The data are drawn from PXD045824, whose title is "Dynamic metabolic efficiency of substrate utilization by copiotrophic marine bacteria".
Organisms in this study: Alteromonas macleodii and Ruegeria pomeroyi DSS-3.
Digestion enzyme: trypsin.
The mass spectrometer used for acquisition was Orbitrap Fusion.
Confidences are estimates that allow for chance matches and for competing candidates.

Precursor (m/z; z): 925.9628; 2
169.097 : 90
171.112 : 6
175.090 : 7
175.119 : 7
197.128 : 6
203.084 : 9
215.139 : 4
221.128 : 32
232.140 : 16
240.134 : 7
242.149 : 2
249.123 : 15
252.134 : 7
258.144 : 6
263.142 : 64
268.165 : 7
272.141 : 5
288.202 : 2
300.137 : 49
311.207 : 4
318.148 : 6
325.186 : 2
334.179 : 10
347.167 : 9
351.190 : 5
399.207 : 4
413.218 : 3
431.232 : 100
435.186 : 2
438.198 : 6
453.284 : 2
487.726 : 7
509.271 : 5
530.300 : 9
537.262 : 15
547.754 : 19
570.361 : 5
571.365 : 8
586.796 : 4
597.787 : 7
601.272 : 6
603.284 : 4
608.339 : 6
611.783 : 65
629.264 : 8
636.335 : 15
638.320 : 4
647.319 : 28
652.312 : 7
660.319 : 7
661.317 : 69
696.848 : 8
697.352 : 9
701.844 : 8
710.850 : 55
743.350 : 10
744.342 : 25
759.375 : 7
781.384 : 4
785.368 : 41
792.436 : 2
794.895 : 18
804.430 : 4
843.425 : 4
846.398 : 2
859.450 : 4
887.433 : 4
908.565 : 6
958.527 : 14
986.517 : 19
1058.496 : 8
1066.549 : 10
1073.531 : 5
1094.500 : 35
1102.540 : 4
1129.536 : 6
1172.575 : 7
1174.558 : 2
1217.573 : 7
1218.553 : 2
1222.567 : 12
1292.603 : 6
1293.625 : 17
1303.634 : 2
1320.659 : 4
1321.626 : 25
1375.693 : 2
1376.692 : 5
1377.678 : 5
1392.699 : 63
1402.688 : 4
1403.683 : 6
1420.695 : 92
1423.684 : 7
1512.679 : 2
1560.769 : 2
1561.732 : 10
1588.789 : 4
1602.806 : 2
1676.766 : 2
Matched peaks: 263.142 -> y2 +ML; 334.179 -> y3 +A; 431.232 -> y4 +P; 530.300 -> y5 +V; 1066.549 -> y10; 1602.806 -> y15; 249.123 -> b2 +TF; 435.186 -> b4 +AD; 629.264 -> b6 +GH; 785.368 -> b7 +R; 1094.500 -> b10 +PPD; 547.754 -> b10++; 1222.567 -> b11 +Q; 611.783 -> b11++; 1321.626 -> b12 +V; 661.317 -> b12++; 1420.695 -> b13 +V; 710.850 -> b13++; 759.375 -> b14++ +P; 1588.789 -> b15 +A; 794.895 -> b15++; 413.218 -> y4-H2O; 652.312 -> b12-H2O++; 1402.688 -> b13-H2O; 701.844 -> b13-H2O++; 221.128 -> a2; 601.272 -> a6; 1293.625 -> a12; 1392.699 -> a13; 169.097 -> int(PA); 175.090 -> int(AM-CO); 197.128 -> int(VP); 203.084 -> int(AM); 268.165 -> int(VPA); 300.137 -> int(PAM); 351.190 -> int(GHR); 399.207 -> int(VPAM); 438.198 -> int(PPDQ); 537.262 -> int(PPDQV); 636.335 -> int(PPDQVV); 1403.683 -> b13-H2O iso1
Best hit: TFADGHRPPDQVVPAML
Confidence in the match: 99%
Mods: none; Chemical formula: C82H127N23O24S; Calculated monoisotopic mass: 1849.9145 Da; Mass error: -1.9 ppm; Cleavages seen: 10 of 16; From protein: D-isomer specific 2-hydroxyacid dehydrogenase family protein (SPO0632, Q5LVR8); Species: Ruegeria pomeroyi; Precursor neutral mass: 1849.911 Da